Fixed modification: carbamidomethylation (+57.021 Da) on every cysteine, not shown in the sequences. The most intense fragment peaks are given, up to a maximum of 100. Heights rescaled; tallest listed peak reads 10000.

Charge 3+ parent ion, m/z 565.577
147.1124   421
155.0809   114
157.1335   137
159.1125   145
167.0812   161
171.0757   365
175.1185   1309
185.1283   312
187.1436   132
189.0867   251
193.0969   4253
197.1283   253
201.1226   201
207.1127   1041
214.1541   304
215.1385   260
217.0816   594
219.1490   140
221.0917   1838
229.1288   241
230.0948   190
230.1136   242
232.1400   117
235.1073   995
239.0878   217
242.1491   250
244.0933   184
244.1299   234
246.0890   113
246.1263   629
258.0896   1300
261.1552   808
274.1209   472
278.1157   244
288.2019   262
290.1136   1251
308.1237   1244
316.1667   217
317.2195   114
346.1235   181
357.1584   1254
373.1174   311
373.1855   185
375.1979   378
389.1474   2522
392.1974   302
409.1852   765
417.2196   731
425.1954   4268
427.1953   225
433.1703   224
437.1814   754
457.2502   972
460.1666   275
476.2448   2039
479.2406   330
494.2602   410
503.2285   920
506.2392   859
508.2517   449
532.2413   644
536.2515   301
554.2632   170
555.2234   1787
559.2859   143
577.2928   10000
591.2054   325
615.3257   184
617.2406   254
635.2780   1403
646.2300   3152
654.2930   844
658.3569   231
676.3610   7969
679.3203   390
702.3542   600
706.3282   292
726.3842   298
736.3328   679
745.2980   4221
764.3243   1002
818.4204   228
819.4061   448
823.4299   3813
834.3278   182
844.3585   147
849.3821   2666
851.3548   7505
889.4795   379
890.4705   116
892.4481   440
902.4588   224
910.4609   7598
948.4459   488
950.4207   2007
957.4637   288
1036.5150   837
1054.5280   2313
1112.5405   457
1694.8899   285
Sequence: CLDPCVVSEENMNK
Confidence in the match: near certain
Monoisotopic mass: 1693.7110 Da
Cleavages seen: 11 of 13
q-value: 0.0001
Source protein: Complement factor H-related protein 5 (CFHR5, Q9BXR6)
Protein's organism: Homo sapiens
Precursor neutral mass: 1693.709 Da
Order not shown by the fragments: C1-L2, P4-C5
Peak identities: 147.1124 = y(1), 244.1299 = y(2)-17, 246.1263 = a(2), 261.1552 = y(2), 274.1209 = b(2), 346.1235 = int(SEE), 357.1584 = int(PCV), 373.1174 = int(DPC), 389.1474 = b(3), 392.1974 = y(3), 460.1666 = int(SEEN), 506.2392 = y(4), 635.2780 = y(5), 646.2300 = b(5), 745.2980 = b(6), 764.3243 = y(6), 834.3278 = y(7)-17, 844.3585 = b(7), 851.3548 = y(7), 950.4207 = y(8)

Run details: Organism(s): Homo sapiens. Experimental condition: material: kidney glomeruli (laser-microdissected, FFPE biopsy); clinical group: membranous nephropathy. Proteolysis was carried out with trypsin. The data come from Q Exactive.